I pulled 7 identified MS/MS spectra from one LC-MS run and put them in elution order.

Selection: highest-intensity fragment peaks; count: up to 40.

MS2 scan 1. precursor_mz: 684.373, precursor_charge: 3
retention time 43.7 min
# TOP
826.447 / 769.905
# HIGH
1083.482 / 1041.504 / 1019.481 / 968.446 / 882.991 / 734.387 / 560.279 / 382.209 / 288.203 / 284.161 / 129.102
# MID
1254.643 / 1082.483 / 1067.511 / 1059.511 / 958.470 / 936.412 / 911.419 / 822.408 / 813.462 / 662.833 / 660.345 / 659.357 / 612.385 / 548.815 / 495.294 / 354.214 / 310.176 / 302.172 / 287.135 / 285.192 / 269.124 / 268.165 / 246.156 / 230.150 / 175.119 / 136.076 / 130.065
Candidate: GAGTILAGRPGSAEGSGPVAVAR (90%)
Modifications: none
Observed mass: 2050.097 Da
Fragment annotation: 826.447 y18^2, 769.905 y17^2, 734.387 y16^2, 882.991 y19^2, 382.209 b5-H2O, 269.124 b4-H2O, 175.119 y1, 813.462 y9, 1254.643 y14, 268.165 internal PVA, 287.135 b4, 495.294 b6-H2O, 246.156 y2, 612.385 y6

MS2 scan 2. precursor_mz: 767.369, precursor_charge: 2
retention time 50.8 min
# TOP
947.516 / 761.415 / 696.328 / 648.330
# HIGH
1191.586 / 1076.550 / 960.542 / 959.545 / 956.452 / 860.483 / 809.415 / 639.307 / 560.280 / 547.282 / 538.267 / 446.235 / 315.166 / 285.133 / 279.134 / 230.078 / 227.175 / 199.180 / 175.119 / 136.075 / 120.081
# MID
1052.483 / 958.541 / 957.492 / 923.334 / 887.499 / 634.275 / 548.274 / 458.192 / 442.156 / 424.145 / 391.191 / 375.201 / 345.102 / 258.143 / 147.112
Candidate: GGDLDESVLTTAAER (99%)
Modifications: none
Observed mass: 1532.723 Da
Fragment annotation: 761.415 y7, 947.516 y9, 648.330 y6, 1191.586 y11, 860.483 y8, 1076.550 y10, 230.078 b3, 175.119 y1, 547.282 y5, 446.235 y4, 375.201 y3, 458.192 b5

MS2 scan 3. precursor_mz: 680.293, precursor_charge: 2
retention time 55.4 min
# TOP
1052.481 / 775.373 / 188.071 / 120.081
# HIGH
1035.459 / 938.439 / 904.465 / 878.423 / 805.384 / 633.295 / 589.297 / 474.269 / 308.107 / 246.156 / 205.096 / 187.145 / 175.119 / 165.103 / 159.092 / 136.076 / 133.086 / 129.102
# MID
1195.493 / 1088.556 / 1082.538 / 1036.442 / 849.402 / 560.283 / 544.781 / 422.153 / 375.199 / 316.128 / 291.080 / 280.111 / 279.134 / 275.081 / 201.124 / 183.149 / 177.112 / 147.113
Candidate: FC[+57.0215]NYWDVEAR (99%)
Modifications: carbamidomethylation on C2
Observed mass: 1358.571 Da
Fragment annotation: 1052.481 y8, 775.373 y6, 120.081 immonium F, 938.439 y7, 589.297 y5, 308.107 b2, 474.269 y4, 136.076 immonium Y, 246.156 y2, 159.092 immonium W, 175.119 y1, 1035.459 y8-NH3, 375.199 y3, 280.111 a2, 422.153 b3, 275.081 internal C[+57.0215]N, 1195.493 y9-NH3

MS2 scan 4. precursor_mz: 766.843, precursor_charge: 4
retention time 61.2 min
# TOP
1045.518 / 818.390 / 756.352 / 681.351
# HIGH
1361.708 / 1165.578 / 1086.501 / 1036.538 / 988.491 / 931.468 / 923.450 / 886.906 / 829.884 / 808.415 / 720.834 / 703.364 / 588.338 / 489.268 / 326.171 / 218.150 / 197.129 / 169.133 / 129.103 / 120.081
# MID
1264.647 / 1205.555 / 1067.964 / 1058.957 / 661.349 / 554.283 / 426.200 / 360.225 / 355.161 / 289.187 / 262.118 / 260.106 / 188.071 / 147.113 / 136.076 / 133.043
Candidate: VC[+57.0215]KGEFDHLPEQAFNSC[+57.0215]GGLDDVEAAAK (90%)
Modifications: carbamidomethylation on C2 and carbamidomethylation on C17
Observed mass: 3063.343 Da
Fragment annotation: 818.390 y8, 1045.518 y11, 756.352 b13^2, 703.364 y7, 120.081 immonium F, 988.491 y10, 720.834 b12^2, 489.268 y5, 1086.501 b9, 829.884 b14^2, 886.906 b15^2, 931.468 y9, 218.150 y2, 588.338 y6, 129.103 y1-H2O, 260.106 b2, 1205.555 y12, 426.200 internal PEQA, 360.225 y4, 355.161 internal PEQ, 289.187 y3, 147.113 y1, 262.118 internal FN, 133.043 immonium C(cam), 1058.957 b19-NH3^2

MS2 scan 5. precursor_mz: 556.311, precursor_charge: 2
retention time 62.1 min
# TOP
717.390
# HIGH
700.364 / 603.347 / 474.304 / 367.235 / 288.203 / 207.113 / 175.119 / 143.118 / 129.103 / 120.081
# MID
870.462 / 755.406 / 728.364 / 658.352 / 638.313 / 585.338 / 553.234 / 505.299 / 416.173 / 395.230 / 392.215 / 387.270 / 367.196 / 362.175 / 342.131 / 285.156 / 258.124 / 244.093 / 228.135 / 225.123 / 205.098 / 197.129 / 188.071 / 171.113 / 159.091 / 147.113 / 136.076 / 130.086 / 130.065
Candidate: [-17.0265]-QLGLNESVLR (99%)
Modifications: cyclisation to pyroglutamate on the N-terminus
Observed mass: 1110.607 Da
Fragment annotation: 717.390 y6, 474.304 y4, 603.347 y5, 700.364 y6-NH3, 207.113 b2-H2O, 367.235 a4, 288.203 y2, 143.118 internal LG-CO, 175.119 y1, 387.270 y3, 638.313 b6, 225.123 b2, 585.338 y5-H2O, 171.113 internal LG, 285.156 internal GLN, 244.093 internal NE, 197.129 a2, 395.230 b4, 870.462 y8-NH3, 228.135 internal LN
Probably co-isolated: HMFHVAWVDPEDPYKGYK, charge 4, m/z 555.52; its peaks: 147.113 y1, 367.196 y3, 416.173 b3, 553.234 b4, 658.352 y5, 755.406 y6

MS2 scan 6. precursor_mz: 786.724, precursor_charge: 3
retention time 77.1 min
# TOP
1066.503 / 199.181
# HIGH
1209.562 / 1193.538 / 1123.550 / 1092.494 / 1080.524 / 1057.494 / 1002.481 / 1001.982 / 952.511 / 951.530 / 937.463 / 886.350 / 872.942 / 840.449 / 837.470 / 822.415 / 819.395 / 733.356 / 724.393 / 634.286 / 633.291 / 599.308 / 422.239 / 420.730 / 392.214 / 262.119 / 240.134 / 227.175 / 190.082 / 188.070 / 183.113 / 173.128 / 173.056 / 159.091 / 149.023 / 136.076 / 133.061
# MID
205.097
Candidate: IIEEETAFLDELDSPMPRPR (90%)
Modifications: none
Observed mass: 2357.150 Da
Fragment annotation: 1066.503 y18^2, 199.181 a2, 872.942 y15^2, 1002.481 y17^2 iso1, 840.449 y7, 1057.494 y18-H2O^2, 227.175 b2, 1001.982 y17^2, 599.308 y10^2, 937.463 y16^2, 420.730 y7^2, 822.415 y14^2

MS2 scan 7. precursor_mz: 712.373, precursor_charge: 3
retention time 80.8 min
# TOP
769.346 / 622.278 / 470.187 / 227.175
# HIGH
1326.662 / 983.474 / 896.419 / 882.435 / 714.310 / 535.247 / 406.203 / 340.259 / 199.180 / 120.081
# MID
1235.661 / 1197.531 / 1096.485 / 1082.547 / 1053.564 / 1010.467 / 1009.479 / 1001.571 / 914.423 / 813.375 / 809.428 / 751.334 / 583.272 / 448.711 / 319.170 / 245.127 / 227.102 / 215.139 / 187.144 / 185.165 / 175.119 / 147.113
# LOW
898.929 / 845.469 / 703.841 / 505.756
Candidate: ILIPEGADPFVTLFSESSGR (99%)
Modifications: none
Observed mass: 2134.097 Da
Fragment annotation: 769.346 y7, 227.175 b2, 622.278 y6, 470.187 internal PEGAD, 983.474 y9, 199.180 a2, 406.203 y4, 535.247 y5, 120.081 immonium F, 882.435 y8, 1326.662 y12, 340.259 b3, 1082.547 y10, 809.428 b8, 1053.564 b10, 187.144 internal TL-CO, 227.102 internal PE, 1235.661 b12-H2O, 215.139 internal TL, 751.334 y7-H2O, 175.119 y1, 245.127 internal PF, 319.170 y3

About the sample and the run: Digested with trypsin. Recorded with HCD fragmentation (instrument: Q Exactive).